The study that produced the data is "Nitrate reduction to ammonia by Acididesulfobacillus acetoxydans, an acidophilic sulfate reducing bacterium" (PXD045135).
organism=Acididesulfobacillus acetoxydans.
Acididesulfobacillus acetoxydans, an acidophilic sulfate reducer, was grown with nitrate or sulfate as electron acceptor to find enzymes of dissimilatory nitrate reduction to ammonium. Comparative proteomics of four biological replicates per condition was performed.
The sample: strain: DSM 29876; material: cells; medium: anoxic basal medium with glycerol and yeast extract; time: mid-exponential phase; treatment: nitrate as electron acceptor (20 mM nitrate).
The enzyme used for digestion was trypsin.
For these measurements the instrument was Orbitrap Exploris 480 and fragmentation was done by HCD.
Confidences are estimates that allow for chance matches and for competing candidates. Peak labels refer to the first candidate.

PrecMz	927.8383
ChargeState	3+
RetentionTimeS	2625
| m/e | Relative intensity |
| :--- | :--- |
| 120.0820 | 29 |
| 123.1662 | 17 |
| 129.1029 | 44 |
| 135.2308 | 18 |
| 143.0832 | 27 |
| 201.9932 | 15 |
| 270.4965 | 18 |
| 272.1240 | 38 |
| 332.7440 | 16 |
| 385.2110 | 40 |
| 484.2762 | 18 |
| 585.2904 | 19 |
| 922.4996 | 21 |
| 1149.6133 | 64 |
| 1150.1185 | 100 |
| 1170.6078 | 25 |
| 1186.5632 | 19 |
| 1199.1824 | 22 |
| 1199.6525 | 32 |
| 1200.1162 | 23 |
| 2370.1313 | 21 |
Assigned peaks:
* 1149.61 = y19++
* 143.08 = b2
* 272.12 = b3
* 385.21 = b4
* 484.28 = b5
* 120.08 = F immonium
* 1150.12 = y19++ M+1
Likeliest peptide: AAEIVPIKNFLDKTAYETFVNELR, 60%
Neutral mass: 2780.493 Da